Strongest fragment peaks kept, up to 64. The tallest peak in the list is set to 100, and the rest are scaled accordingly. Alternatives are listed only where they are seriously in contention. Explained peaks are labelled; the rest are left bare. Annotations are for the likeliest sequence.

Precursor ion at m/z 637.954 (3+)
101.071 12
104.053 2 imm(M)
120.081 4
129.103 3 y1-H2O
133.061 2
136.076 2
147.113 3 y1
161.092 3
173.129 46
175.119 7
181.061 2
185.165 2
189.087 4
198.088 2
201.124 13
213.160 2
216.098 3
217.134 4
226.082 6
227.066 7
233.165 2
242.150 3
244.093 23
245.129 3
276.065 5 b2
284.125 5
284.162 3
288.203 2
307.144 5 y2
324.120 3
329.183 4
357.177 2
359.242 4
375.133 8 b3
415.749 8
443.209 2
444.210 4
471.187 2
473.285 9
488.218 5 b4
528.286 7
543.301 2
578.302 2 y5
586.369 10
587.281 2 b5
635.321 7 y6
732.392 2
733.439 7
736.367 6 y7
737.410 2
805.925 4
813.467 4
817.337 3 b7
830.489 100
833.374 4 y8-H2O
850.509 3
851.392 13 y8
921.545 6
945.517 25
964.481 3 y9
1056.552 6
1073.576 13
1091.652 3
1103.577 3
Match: DC[Carbamidomethyl]VIVDDMIDTGGTLC[Carbamidomethyl]K
Confidence: 90%
Other candidates: n/a
PTMs: carbamidomethylation on C2 and carbamidomethylation on C16; Molecular formula: C77H130N20O30S3; Theoretical neutral mass: 1910.8424 Da; Matched intensity: 15%; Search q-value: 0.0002; Protein match: Ribose-phosphate pyrophosphokinase (prs, Q9KQ22); Protein's organism: Vibrio cholerae; Stretches of unproven order: D1-C2, G13-L15

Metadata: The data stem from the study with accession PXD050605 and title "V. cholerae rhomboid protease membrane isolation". The sample material stems from Vibrio cholerae O1 biovar El Tor str. N16961. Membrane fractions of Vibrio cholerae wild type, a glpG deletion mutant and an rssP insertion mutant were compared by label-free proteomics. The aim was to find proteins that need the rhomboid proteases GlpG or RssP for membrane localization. The enzyme used for digestion was trypsin. Instrument of acquisition: Orbitrap Fusion Lumos.